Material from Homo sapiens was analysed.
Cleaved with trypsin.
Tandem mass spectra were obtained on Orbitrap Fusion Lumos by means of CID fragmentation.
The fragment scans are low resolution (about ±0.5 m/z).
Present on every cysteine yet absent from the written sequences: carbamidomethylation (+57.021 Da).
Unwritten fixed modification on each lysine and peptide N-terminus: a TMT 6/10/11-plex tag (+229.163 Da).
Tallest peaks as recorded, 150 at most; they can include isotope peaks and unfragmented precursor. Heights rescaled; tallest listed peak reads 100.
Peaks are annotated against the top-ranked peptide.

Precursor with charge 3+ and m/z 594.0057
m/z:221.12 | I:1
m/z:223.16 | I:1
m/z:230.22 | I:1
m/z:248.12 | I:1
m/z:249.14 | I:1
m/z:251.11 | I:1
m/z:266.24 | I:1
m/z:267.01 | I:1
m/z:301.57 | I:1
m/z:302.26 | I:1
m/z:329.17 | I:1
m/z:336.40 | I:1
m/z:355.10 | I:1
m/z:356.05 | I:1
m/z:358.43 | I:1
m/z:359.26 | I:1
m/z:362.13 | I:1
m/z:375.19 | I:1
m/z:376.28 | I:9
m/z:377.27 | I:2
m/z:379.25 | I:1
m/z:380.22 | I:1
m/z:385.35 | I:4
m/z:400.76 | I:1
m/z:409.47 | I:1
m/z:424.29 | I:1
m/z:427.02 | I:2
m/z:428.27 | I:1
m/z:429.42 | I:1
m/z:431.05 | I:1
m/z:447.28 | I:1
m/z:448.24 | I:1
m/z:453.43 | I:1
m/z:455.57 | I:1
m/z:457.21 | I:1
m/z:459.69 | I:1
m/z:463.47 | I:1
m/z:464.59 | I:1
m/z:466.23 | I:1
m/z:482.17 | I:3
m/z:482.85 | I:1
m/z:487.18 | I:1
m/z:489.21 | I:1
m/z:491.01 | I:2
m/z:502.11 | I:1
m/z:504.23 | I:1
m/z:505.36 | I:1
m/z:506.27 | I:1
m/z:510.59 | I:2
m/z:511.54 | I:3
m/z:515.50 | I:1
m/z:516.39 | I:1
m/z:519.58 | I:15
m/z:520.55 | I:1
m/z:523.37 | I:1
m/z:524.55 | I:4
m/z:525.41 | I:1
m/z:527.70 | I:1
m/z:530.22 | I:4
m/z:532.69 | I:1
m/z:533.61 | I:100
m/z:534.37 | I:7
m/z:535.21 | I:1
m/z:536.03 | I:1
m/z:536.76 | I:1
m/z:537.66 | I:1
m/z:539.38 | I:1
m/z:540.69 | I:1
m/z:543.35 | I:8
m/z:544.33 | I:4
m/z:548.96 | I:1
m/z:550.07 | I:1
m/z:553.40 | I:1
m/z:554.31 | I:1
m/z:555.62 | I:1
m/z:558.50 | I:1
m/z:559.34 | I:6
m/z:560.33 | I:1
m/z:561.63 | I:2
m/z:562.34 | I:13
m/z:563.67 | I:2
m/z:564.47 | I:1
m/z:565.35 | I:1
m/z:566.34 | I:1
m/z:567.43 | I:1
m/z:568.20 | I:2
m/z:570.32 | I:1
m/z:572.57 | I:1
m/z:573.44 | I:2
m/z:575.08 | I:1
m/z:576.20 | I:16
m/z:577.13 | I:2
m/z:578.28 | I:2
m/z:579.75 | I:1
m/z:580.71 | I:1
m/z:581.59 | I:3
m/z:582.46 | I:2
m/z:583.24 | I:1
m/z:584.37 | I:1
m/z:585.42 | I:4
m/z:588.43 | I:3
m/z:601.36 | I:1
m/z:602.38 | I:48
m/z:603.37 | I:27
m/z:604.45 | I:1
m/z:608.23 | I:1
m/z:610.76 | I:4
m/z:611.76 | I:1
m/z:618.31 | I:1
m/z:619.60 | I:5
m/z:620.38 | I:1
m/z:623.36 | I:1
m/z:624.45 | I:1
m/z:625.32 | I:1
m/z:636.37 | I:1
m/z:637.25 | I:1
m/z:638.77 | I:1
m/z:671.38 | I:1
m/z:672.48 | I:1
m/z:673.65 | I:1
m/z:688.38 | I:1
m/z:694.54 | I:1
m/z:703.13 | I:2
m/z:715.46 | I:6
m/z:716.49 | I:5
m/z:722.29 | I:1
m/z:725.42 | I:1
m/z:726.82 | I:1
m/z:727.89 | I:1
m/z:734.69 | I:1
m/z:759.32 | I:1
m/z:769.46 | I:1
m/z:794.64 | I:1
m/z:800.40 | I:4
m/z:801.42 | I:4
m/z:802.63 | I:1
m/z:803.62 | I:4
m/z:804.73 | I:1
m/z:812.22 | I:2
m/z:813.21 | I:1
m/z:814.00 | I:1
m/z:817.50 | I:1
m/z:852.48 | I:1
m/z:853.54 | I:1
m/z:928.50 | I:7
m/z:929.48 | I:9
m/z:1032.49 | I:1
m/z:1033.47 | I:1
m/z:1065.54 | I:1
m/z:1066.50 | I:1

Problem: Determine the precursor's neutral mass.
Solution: Mass (neutral) 1778.995 Da, computed as (m/z − 1.00728) × 3.

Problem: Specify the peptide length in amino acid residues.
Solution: It has 11 residues.

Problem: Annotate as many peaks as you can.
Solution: 376.28 = y1, 602.38 = y3, 715.46 = y4, 427.02 = y5(2+), 491.01 = y6(2+), 619.60 = y8(2+), 543.35 = b3, 800.40 = b5, 928.50 = b6, 533.61 = b7(2+), 585.42 = y3-NH3, 377.27 = y1 iso1, 544.33 = b3 iso1

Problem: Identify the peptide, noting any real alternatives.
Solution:
1) VVDQEQHLPEK | confident

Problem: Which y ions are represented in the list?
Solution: y1, y3, y4, y5, y6 and y8.

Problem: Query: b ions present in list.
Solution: b3, b5, b6 and b7.